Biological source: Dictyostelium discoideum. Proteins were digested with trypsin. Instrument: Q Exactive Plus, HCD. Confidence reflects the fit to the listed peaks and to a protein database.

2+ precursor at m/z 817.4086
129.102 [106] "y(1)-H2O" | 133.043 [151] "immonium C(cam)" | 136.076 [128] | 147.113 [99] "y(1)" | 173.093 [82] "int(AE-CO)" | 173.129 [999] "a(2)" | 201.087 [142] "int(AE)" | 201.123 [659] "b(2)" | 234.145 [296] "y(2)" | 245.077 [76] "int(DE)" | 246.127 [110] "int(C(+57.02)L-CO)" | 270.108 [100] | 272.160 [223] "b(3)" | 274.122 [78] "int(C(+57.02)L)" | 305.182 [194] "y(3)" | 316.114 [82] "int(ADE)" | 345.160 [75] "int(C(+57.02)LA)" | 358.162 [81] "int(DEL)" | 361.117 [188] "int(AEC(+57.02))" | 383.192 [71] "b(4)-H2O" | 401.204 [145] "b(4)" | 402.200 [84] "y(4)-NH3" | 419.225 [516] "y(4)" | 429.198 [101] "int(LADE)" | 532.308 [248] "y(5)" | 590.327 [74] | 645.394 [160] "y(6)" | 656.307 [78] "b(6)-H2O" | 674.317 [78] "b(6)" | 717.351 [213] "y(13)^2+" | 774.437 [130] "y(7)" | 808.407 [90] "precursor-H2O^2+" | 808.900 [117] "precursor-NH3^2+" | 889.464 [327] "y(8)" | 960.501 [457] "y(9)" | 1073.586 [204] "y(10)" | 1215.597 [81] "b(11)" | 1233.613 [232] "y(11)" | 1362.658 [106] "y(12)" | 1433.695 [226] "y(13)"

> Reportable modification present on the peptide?
Yes. Modification list: carbamidomethylation on C5.

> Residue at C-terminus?
Lysine, written K.

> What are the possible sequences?
TVAEC(+57.02)LADELINASK (confidence 99%)

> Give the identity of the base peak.
The signal at m/z 173.129 corresponds to a(2), namely the first 2 residues (TV), charge 1+, minus CO.

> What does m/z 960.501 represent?
The ion y(9) gives the peak at m/z 960.501; it corresponds to the last 9 residues (ADELINASK), charge 1+.

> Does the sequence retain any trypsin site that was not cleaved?
Zero.

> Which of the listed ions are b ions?
b2, b3, b4, b6 and b11.